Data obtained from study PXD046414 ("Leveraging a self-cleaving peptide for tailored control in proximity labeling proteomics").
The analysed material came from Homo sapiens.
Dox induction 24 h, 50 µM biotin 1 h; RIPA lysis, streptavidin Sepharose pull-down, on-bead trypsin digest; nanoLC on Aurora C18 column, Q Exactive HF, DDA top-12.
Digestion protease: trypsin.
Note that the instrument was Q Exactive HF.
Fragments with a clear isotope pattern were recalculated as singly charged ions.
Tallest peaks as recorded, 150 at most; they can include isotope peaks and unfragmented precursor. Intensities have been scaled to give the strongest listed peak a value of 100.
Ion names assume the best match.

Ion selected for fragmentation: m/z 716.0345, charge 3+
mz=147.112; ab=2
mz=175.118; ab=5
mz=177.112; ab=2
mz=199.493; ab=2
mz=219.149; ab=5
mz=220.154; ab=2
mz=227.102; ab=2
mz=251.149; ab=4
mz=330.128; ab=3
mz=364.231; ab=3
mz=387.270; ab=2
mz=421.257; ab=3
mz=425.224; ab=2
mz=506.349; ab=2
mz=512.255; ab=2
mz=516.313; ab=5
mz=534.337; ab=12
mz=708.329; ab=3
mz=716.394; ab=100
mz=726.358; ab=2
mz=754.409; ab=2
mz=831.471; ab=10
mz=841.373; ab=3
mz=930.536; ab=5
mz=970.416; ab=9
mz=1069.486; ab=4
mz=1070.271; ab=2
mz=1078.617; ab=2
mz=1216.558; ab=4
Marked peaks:
147.112 y1 +K
425.224 y3 +FM
512.255 y4 +S
726.358 y6 +VD
841.373 y7 +D
970.416 y8 +E
1069.486 y9 +V
1216.558 y10 +F
251.149 b2 +LH
364.231 b3 +L
421.257 b4 +G
534.337 b5 +I
831.471 b8 +PEA
930.536 b9 +V
708.329 y6-H2O
227.102 internal PE
330.128 internal DVD
Interpretation: LHLGIPEAVFVEDVDSFMK 99%
Modifications: none
Formula: C99H152N22O29S
Theoretical neutral mass: 2145.0816 Da
Mass error: +0.0 ppm
Intensity explained: 36%
Backbone bonds with an ion: 13 of 18
Protein's organism: Homo sapiens
Observed mass: 2145.082 Da